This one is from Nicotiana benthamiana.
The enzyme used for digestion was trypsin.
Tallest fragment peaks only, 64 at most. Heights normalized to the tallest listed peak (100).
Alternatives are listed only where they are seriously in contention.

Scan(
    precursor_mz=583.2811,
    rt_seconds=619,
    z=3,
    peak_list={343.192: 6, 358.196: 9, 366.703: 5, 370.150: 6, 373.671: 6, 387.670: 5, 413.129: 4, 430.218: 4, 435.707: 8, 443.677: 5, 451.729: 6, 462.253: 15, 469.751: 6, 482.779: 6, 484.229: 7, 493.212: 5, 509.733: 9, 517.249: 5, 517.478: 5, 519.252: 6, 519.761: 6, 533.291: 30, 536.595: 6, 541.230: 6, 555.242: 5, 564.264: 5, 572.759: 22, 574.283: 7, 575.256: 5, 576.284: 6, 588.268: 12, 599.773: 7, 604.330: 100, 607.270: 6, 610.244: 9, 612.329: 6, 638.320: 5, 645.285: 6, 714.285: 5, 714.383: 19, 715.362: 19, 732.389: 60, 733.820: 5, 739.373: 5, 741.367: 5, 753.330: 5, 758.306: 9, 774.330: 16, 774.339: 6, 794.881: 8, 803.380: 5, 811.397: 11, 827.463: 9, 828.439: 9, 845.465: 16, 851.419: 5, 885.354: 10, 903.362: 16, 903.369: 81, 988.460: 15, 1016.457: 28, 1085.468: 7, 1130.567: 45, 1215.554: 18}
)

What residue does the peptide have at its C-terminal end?
K = lysine.

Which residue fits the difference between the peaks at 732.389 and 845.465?
A difference of 113.076 is observed; it matches leucine or isoleucine (L/I), residue mass 113.084.

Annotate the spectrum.
462.253: y4, 533.291: y5 +A, 604.330: y6 +A, 732.389: y7 +Q, 366.703: y7^2+, 845.465: y8 +L, 588.268: b5, 645.285: b6 +G, 774.330: b7 +E, 387.670: b7^2+, 903.369: b8 +E, 1016.457: b9 +L, 572.759: b10^2+ +Q, 1215.554: b11 +A, 358.196: y3-NH3, 714.383: y7-H2O, 715.362: y7-NH3, 827.463: y8-H2O, 828.439: y8-NH3, 885.354: b8-H2O, 443.677: b8-NH3^2+, 599.773: b11-NH3^2+, 988.460: a9

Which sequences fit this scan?
SKEENGEELQAASEVK
Assignment confidence: very strong, 99%
Close rivals: none

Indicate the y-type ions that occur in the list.
y4, y5, y6, y7 and y8.

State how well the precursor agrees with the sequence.
Error -3.3 ppm vs. calculated m/z 583.2830.

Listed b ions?
b5, b6, b7, b8, b9, b10 and b11.